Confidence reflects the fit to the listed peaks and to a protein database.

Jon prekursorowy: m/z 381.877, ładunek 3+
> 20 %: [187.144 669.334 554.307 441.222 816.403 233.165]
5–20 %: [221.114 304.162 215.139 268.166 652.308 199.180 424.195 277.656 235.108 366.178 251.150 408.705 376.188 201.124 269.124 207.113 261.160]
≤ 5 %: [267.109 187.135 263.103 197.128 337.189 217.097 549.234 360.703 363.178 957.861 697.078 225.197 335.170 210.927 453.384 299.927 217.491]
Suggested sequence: TLLFDIHER (very high, 99%)
Modified residues: none
Chemical formula: C52H82N14O15
Intensity explained: 84%
Bond coverage: 6 of 8
Protein: Glycerol kinase (glpK, Q8KFY5)
Measured neutral mass: 1142.609 Da
Interpreted peaks: 187.144 [a2], 197.128 [b2-H2O], 215.139 [b2], 221.114 [y3++], 233.165 [internal-LF-CO], 235.108 [internal-FD-CO], 251.150 [internal-IH], 261.160 [internal-LF], 263.103 [internal-FD], 267.109 [internal-HE], 277.656 [y4++], 304.162 [y2], 335.170 [y5++], 366.178 [internal-DIH], 376.188 [internal-LFD], 408.705 [y6++], 424.195 [y3-NH3], 441.222 [y3], 554.307 [y4], 652.308 [y5-NH3], 669.334 [y5], 816.403 [y6]

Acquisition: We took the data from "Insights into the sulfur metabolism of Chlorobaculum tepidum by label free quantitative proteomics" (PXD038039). Species of origin: Chlorobaculum tepidum TLS. Experimental condition: material: whole cell lysate; time: 40 hours post incubation. Proteolytic enzyme: trypsin. Precursor fragmentation: HCD.